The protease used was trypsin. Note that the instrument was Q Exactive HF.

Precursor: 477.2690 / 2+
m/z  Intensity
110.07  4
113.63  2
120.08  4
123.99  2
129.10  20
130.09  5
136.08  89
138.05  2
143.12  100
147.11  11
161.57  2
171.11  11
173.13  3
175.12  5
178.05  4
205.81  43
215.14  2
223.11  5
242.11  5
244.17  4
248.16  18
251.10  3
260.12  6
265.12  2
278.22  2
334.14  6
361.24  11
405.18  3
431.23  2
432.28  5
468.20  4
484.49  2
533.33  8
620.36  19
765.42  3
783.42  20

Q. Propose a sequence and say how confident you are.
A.
1. GIYSTALTK (confident)

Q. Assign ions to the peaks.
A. 129.10 -> y1-18, 130.09 -> y1-17, 136.08 -> immonium Y, 143.12 -> a2, 147.11 -> y1, 171.11 -> b2, 215.14 -> internal LT, 223.11 -> internal YS-28, 242.11 -> internal STA-18, 248.16 -> y2, 251.10 -> internal YS, 260.12 -> internal STA, 361.24 -> y3, 432.28 -> y4, 533.33 -> y5, 620.36 -> y6, 765.42 -> y7-18, 783.42 -> y7